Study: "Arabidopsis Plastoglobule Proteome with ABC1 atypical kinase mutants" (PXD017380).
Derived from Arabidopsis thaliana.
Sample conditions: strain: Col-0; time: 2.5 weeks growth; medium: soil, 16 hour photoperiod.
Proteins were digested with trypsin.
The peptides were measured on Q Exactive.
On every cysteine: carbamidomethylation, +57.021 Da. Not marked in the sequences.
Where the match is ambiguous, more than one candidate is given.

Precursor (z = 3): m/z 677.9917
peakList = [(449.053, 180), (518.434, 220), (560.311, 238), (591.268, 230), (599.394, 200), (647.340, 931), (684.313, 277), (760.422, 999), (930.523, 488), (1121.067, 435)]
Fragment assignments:
  560.311 y(5)
  647.340 y(6)
  760.422 y(7)
  930.523 y(9)
Candidate sequences:
1) ICFATCFDSGILSDLQGK (confidence 0.60)
2) something else (confidence 0.40)
Observed mass: 2030.953 Da